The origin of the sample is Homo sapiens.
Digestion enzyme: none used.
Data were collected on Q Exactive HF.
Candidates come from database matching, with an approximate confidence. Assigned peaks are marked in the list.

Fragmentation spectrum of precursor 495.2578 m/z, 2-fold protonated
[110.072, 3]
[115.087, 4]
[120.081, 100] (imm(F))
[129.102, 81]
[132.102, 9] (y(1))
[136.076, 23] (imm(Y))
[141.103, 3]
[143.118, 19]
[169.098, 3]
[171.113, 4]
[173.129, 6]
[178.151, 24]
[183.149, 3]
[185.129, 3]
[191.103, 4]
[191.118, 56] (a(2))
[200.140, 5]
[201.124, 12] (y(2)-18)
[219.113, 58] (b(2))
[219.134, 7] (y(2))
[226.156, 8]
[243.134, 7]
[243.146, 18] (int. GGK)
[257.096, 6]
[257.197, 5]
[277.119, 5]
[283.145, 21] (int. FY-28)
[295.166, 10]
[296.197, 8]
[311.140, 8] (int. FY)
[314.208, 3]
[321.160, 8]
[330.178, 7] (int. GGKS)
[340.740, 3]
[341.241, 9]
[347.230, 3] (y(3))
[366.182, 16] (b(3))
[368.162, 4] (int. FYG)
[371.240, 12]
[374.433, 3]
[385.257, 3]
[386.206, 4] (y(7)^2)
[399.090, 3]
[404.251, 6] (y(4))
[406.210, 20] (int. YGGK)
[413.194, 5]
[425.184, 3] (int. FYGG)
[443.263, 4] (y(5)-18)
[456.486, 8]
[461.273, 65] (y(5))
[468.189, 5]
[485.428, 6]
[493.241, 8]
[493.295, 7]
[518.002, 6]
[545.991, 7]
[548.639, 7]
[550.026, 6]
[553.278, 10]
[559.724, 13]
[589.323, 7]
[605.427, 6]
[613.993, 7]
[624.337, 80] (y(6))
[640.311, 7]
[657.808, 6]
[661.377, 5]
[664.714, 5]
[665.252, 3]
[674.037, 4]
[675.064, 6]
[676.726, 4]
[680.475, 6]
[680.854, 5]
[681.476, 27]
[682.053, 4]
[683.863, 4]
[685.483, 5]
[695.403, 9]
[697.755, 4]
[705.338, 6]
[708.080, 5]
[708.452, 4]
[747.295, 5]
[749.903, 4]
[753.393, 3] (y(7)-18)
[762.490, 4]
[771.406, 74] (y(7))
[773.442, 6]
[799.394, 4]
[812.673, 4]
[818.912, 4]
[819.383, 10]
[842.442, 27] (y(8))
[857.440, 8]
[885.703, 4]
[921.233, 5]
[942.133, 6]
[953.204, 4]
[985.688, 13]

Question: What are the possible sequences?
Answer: FAFYGGKSL (0.99)

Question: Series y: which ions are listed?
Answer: y1, y2, y3, y4, y5, y6, y7 and y8.

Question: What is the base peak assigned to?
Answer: The peak at m/z 120.081 is assigned to imm(F), which represents the immonium ion of phenylalanine.